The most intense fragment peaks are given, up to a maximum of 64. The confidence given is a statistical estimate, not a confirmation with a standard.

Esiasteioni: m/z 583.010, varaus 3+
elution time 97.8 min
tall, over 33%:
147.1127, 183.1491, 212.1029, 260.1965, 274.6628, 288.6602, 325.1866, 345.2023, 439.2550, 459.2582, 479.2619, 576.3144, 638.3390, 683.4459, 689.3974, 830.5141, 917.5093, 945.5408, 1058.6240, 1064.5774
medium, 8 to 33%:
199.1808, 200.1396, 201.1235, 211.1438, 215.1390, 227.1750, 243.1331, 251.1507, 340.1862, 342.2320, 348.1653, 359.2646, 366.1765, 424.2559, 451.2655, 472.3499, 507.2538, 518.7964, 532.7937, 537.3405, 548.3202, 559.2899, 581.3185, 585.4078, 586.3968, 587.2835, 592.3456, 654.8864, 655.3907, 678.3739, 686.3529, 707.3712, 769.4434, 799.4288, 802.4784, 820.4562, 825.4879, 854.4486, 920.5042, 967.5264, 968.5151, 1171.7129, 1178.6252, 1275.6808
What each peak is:
147.1127,y1 +K
260.1965,y2 +I
359.2646,y3 +V
472.3499,y4 +I
586.3968,y5 +N
683.4459,y6 +P
830.5141,y7 +F
945.5408,y8 +D
1058.6240,y9 +L
1171.7129,y10 +L
654.8864,y11(2+) +H
825.4879,y14(2+) +LEV
211.1438,b2 +PL
340.1862,b3 +E
439.2550,b4 +V
576.3144,b5 +H
288.6602,b5(2+)
689.3974,b6 +L
345.2023,b6(2+)
802.4784,b7 +L
917.5093,b8 +D
459.2582,b8(2+)
1064.5774,b9 +F
532.7937,b9(2+)
581.3185,b10(2+) +P
1275.6808,b11 +N
638.3390,b11(2+)
183.1491,a2
548.3202,a5
199.1808,int(LL-CO)
212.1029,int(PN)
215.1390,int(LE-CO)
227.1750,int(LL)
243.1331,int(LE)
251.1507,int(HL)
325.1866,int(PNI)
348.1653,int(EVH-H2O)
366.1765,int(EVH)
424.2559,int(PNIV)
479.2619,int(LEVH)
537.3405,int(PNIVI)
655.3907,y11(2+) isotope
Plausible peptides:
#1 PLEVHLLDFPNIVIK | near certain
PTMs: none | Molecular formula: C84H135N19O21 | Explained intensity: 82% | Protein match: Pre-mRNA-processing-splicing factor 8 (PRPF8, Q6P2Q9) | Organism: Homo sapiens | Precursor neutral mass: 1746.008 Da | Order not fixed by the main ion series: none

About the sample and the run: The sample comes from Homo sapiens. The sample: strain: NB4; material: cells; medium: RPMI-1640; method: label-free nanoLC-MS/MS, Q Exactive, Top10 HCD. MS/MS fragmentation: HCD.